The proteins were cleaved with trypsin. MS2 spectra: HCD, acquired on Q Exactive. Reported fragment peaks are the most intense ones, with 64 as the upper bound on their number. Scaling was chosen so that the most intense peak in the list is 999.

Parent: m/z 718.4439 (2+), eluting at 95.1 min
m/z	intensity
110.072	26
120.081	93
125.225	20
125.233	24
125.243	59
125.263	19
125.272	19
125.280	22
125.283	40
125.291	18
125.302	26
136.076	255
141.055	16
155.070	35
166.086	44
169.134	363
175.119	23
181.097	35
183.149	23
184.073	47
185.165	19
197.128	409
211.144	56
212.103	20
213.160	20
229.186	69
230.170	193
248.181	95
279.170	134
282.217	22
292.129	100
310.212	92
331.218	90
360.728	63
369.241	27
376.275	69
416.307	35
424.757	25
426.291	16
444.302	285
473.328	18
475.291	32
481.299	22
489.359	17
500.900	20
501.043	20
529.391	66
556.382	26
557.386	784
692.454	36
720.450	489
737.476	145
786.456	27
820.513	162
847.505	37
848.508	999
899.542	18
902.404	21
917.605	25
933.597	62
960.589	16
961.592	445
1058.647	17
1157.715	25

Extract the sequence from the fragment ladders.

The 2+ precursor at m/z 718.4439 corresponds to a neutral mass of 1434.873 Da.

y ions read from the C-terminal end; the starting point is water plus a proton (19.018):
y1 166.086: +147.068 = F
y2 279.170: +113.084 = L/I
y4 475.291: +196.121 = a gap that could be P + V
Gap from the last y ion to MH+: 960.59 = an unread stretch

For the b series, read from the N-terminus and start from a proton (1.007):
b1 331.218: +330.211 = T with the terminal +229.16
b2 444.302: +113.084 = L/I
b3 557.386: +113.084 = L/I
b4 720.450: +163.064 = Y
b5 848.508: +128.058 = Q
b6 961.592: +113.084 = L/I
b7 1058.647: +97.055 = P
b8 1157.715: +99.068 = V
Remaining mass between the last b ion and MH+ - H2O: 260.15 = a gap that could be F + L/I

[+229.1629]-TLIYQLPVIF is the matched peptide, and its calculated mass is 1434.869 Da. These steps cannot tell L from I.

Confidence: high, 99%
Peak assignments: [(120.081, "imm(F)"), (136.076, "imm(Y)"), (166.086, "y1+"), (169.134, "int(PV-CO)"), (183.149, "int(LP-CO)"), (185.165, "int(VI-CO)"), (197.128, "int(PV)"), (211.144, "int(LP)"), (213.160, "int(VI)"), (230.170, "whole tag"), (279.170, "y2+"), (292.129, "int(YQ)"), (310.212, "int(LPV)"), (331.218, "b1+"), (416.307, "a2+"), (426.291, "b2-H2O+"), (444.302, "b2+"), (475.291, "y4+"), (529.391, "a3+"), (557.386, "b3+"), (692.454, "a4+"), (720.450, "b4+"), (820.513, "a5+"), (848.508, "b5+"), (933.597, "a6+"), (961.592, "b6+"), (1058.647, "b7+"), (1157.715, "b8+")]